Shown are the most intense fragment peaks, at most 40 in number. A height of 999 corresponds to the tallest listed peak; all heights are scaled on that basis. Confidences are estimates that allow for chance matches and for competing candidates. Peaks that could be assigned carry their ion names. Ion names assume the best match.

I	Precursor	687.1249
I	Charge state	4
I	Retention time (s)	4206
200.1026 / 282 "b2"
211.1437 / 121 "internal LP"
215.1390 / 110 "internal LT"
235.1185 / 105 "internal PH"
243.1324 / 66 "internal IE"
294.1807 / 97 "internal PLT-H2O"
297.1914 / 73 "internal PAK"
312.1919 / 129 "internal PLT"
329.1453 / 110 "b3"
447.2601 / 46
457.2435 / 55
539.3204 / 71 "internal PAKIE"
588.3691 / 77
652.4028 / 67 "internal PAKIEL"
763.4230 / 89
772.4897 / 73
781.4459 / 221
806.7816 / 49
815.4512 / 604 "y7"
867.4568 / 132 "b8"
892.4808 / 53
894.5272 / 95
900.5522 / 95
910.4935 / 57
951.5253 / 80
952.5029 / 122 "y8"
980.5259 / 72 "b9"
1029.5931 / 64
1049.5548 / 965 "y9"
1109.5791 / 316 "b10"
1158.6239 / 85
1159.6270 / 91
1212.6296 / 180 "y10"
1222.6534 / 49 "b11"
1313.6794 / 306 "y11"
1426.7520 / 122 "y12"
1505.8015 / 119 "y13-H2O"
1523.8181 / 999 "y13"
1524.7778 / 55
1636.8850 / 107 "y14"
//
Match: AQEPAKIELELPLTYPHPLEESIK, probability 0.99
Chemical formula: C126H201N29O39; Precursor mass error: +2.5 ppm; Intensity explained: 81%; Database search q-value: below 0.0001; Protein's organism: Sordaria macrospora; Observed mass: 2744.470 Da

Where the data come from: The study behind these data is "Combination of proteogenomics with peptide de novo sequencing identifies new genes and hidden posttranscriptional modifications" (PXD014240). The sample comes from Sordaria macrospora. Conditions of this sample: strain: R19027 (wild type); genotype: wild type; genome: PRJNA391581; material: mycelium; time: 7 days; medium: BMM liquid medium; method: trypsin digestion, pH 8. Proteolytic enzyme: trypsin.